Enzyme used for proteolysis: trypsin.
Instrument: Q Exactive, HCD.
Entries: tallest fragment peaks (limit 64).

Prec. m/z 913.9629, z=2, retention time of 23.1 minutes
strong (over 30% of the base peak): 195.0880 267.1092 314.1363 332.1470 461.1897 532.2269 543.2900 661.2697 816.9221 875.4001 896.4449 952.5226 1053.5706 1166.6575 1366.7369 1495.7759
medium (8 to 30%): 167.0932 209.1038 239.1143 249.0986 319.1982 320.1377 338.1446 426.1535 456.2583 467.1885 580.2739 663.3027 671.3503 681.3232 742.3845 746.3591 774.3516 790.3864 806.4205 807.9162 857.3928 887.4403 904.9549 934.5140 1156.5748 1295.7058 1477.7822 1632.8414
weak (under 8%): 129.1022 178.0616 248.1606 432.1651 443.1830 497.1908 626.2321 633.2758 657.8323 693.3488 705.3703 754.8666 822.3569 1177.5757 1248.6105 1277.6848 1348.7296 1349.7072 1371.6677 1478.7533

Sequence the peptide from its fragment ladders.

For the precursor at m/z 913.9629 in charge state 2+, the neutral mass is 1825.911 Da.

y series read C-terminus first; origin at water plus a proton (19.018):
y2 248.1606: +229.1428 = a gap that could be K + T
y3 319.1982: +71.0376 = A
y4 456.2583: +137.0601 = H
y5 543.2900: +87.0317 = S
y6 671.3503: +128.0603 = Q
y7 742.3845: +71.0342 = A
y9 952.5226: +210.1381 = a gap that could be L/I + P
y10 1053.5706: +101.0480 = T
y11 1166.6575: +113.0869 = L/I
y12 1295.7058: +129.0483 = E
y13 1366.7369: +71.0311 = A
y14 1495.7759: +129.0390 = E
y15 1632.8414: +137.0655 = H
The gap from the last y ion to the whole peptide (MH+) is 194.08, which corresponds to a gap that could be G + H

The b series goes from the N-terminus, and its starting value is a proton (1.007):
b2 195.0880: +194.0807 = a gap that could be G + H
b3 332.1470: +137.0590 = H
b4 461.1897: +129.0427 = E
b5 532.2269: +71.0372 = A
b6 661.2697: +129.0428 = E
b7 774.3516: +113.0819 = L/I
b8 875.4001: +101.0485 = T
b? 1156.5748: +281.1747 = an open gap
b? 1371.6677: +215.0929 = a gap that could be N + T, or Q + S

The steps fix <194.0807>HEAELT<210.1381>AQSHA<229.1428>, where a mass stands for residues that they leave open. Any L could be I.

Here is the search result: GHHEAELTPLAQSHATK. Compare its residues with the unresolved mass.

- GH: calculated 194.080, observed 194.0807
- PL: calculated 210.137, observed 210.1381
- TK: calculated 229.143, observed 229.1428
Whole peptide: calculated 1825.907 Da, measured 1825.911.

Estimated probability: 0.99
Peak annotations:
- 129.1022: y1-18
- 167.0932: a2
- 195.0880: b2
- 209.1038: internal HA
- 239.1143: internal HE-28
- 248.1606: y2
- 249.0986: internal HE-18
- 267.1092: internal HE
- 314.1363: b3-18
- 319.1982: y3
- 320.1377: internal HEA-18
- 332.1470: b3
- 338.1446: internal HEA
- 443.1830: b4-18
- 456.2583: y4
- 461.1897: b4
- 467.1885: internal HEAE
- 532.2269: b5
- 543.2900: y5
- 633.2758: a6
- 661.2697: b6
- 671.3503: y6
- 742.3845: y7
- 746.3591: b14-17^2
- 754.8666: b14^2
- 774.3516: b7
- 790.3864: b15^2
- 807.9162: y15-18^2
- 816.9221: y15^2
- 857.3928: b8-18
- 875.4001: b8
- 904.9549: prec-18^2
- 934.5140: y9-18
- 952.5226: y9
- 1053.5706: y10
- 1156.5748: b11
- 1166.6575: y11
- 1277.6848: y12-18
- 1295.7058: y12
- 1348.7296: y13-18
- 1349.7072: y13-17
- 1366.7369: y13
- 1371.6677: b13
- 1478.7533: y14-17
- 1495.7759: y14
- 1632.8414: y15